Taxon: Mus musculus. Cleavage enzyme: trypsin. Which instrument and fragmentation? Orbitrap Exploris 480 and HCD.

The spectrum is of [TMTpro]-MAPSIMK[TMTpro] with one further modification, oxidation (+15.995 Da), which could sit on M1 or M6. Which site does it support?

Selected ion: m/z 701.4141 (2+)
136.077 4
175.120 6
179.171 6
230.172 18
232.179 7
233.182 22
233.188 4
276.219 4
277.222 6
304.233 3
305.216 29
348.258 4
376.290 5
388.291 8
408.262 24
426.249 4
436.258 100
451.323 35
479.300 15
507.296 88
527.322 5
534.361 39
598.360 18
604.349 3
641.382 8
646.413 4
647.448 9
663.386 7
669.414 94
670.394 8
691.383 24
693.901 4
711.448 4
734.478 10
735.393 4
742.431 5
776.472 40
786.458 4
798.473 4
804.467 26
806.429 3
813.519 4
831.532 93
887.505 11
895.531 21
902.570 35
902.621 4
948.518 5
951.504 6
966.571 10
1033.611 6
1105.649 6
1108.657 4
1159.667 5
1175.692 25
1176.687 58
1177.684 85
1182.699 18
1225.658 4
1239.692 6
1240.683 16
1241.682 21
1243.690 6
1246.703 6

Position of the modification: M6. Written out: [TMTpro]-MAPSIM[Oxidation]K[TMTpro]. Judged by b1 at 436.258, b2 at 507.296 and b5 at 804.467, the fit is to M6 and not to M1.

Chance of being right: 0.99
Identified fragments:
* 305.216 = intact tag
* 408.262 = a1
* 436.258 = b1
* 451.323 = y1
* 479.300 = a2
* 507.296 = b2
* 534.361 = y2-CH4SO
* 598.360 = y2
* 604.349 = b3
* 647.448 = y3-CH4SO
* 663.386 = a4
* 669.414 = prec-CH4SO 2+
* 691.383 = b4
* 711.448 = y3
* 734.478 = y4-CH4SO
* 776.472 = a5
* 786.458 = b5-H2O
* 798.473 = y4
* 804.467 = b5
* 831.532 = y5-CH4SO
* 887.505 = b6-CH4SO
* 895.531 = y5
* 902.570 = y6-CH4SO
* 951.504 = b6
* 966.571 = y6